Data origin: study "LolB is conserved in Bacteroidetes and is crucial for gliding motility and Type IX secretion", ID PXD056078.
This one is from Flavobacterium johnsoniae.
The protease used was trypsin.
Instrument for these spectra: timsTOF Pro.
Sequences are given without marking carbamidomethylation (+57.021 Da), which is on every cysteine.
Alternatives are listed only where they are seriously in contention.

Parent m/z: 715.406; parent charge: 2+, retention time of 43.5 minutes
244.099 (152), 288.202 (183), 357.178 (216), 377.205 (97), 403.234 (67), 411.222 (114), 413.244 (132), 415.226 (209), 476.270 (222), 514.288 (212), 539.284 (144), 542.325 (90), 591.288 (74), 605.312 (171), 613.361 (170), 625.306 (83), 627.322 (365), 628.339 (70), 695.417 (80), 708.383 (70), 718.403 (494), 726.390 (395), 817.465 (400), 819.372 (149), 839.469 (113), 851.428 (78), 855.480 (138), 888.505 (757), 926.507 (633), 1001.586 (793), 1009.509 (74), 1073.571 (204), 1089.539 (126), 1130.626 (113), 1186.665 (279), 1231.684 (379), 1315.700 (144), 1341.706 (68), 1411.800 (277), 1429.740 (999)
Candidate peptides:
  VVTELAVLEVTEK (0.99)
Calculated mass: 1428.8076 Da; Share of listed intensity explained: 40%; Protein match: 3-oxoacid CoA-transferase subunit B (SAMN05444388_10884, A0A1M5RBM8); Location: 170-182; Taxon: Flavobacterium johnsoniae; Order not fixed by the main ion series: T11-K13
Peak labels: 377.205 = y3+, 411.222 = b4-H2O+, 476.270 = y4+, 542.325 = b5+, 605.312 = y5+, 613.361 = b6+, 718.403 = y6+, 817.465 = y7+, 888.505 = y8+, 1001.586 = y9+, 1130.626 = y10+, 1231.684 = y11+